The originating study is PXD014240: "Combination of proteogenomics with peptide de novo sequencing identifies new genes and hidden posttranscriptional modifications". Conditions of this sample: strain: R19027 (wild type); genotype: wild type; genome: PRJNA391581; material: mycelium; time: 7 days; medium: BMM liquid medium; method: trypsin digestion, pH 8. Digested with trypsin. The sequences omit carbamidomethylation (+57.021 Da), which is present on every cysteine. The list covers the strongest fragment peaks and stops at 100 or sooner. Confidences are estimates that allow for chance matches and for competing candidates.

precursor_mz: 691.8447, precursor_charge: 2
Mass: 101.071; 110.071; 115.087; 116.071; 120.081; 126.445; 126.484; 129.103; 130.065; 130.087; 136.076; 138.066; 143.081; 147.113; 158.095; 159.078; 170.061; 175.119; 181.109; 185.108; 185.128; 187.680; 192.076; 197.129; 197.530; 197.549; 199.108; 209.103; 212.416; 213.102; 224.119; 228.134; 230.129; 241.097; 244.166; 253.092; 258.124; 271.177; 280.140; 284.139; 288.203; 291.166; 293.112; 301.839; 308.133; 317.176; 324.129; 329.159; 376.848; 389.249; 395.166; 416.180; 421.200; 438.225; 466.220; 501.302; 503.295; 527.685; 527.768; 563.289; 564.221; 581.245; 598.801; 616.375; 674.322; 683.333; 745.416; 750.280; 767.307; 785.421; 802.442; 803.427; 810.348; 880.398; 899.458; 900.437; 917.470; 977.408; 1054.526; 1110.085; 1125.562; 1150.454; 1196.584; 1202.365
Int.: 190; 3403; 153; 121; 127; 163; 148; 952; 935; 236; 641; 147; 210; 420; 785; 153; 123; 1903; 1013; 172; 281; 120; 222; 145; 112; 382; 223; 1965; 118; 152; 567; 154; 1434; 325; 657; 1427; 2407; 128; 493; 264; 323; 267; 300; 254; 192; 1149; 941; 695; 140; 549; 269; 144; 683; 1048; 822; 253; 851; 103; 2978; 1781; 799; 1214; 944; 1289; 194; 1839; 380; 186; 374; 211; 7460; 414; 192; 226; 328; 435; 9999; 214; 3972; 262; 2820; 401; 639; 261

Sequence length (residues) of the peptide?
12 residues in total.

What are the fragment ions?
175.12 (y1), 288.20 (y2), 389.25 (y3), 503.30 (y4), 616.38 (y5), 745.42 (y6), 802.44 (y7), 917.47 (y8), 1054.53 (y9), 527.77 (y9(2+)), 1125.56 (y10), 563.29 (y10(2+)), 1196.58 (y11), 598.80 (y11(2+)), 258.12 (b2), 329.16 (b3), 466.22 (b4), 581.25 (b5), 767.31 (b7), 880.40 (b8), 158.10 (y1-NH3), 271.18 (y2-NH3), 785.42 (y7-NH3), 899.46 (y8-H2O), 900.44 (y8-NH3), 564.22 (b5-NH3), 750.28 (b7-NH3), 977.41 (b9-NH3), 230.13 (a2), 438.23 (a4), 683.33 (prec-NH3(2+)), 115.09 (internal AA-CO), 143.08 (internal AA), 181.11 (internal AH-CO), 209.10 (internal AH), 228.13 (internal IN), 253.09 (internal HN(deam)), 280.14 (internal AAH), 324.13 (internal AHN(deam)), 395.17 (internal AAHN(deam)), 110.07 (immonium H)

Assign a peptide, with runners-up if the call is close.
{"WAAHN(deam)GEINTLR": "99%"}

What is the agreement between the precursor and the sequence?
The calculated m/z is 691.8442, so the error is +0.7 ppm.